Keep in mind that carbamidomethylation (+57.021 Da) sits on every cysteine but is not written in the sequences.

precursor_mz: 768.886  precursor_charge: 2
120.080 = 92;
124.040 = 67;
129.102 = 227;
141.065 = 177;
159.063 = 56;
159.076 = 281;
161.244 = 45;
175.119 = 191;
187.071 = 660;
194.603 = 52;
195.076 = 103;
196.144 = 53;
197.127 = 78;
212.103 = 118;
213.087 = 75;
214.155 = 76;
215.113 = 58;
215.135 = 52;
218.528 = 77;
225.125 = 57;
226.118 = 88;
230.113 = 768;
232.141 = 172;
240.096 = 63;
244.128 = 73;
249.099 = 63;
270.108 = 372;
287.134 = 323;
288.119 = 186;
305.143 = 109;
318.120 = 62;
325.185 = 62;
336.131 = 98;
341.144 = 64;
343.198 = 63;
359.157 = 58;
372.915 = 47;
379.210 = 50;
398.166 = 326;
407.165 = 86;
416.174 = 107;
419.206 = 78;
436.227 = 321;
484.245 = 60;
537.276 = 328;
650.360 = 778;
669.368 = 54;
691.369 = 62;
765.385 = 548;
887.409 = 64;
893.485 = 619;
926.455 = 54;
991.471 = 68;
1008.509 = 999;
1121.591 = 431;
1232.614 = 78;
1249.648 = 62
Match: GETQIN[Deamidated]KDLTGFGR
Match probability: 98%
Modifications: deamidation on N6
Elemental formula: C65H105N19O24
Monoisotopic mass: 1535.7580 Da
Backbone bonds with an ion: 12 of 13
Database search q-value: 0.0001
Measured neutral mass: 1535.757 Da
Peak labels: y1 at 175.12 | y2 at 232.14 | y3 at 379.21 | y4 at 436.23 | y5 at 537.28 | y6 at 650.36 | y7 at 765.39 | y8 at 893.49 | y9 at 1008.51 | y10 at 1121.59 | y11 at 1249.65 | b2 at 187.07 | b3 at 288.12 | b4 at 416.17 | b8 at 887.41 | y2-NH3 at 215.11 | y4-NH3 at 419.21 | y11-NH3 at 1232.61 | b3-H2O at 270.11 | b4-H2O at 398.17 | a2 at 159.08 | internal TQ-H2O at 212.10 | internal TQ at 230.11 | internal N[Deamidated]K at 244.13 | internal TQI-H2O at 325.19 | internal ETQ-H2O at 341.14 | internal TQI at 343.20 | internal ETQ at 359.16 | immonium F at 120.08

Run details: Organisms in this study: Candida albicans and Proteus mirabilis HI4320. Recorded for this sample: strain: HI4320; medium: KBM cell culture medium; treatment: none (unconditioned medium); time: 5 h. The digestion used trypsin. Run on Q Exactive HF.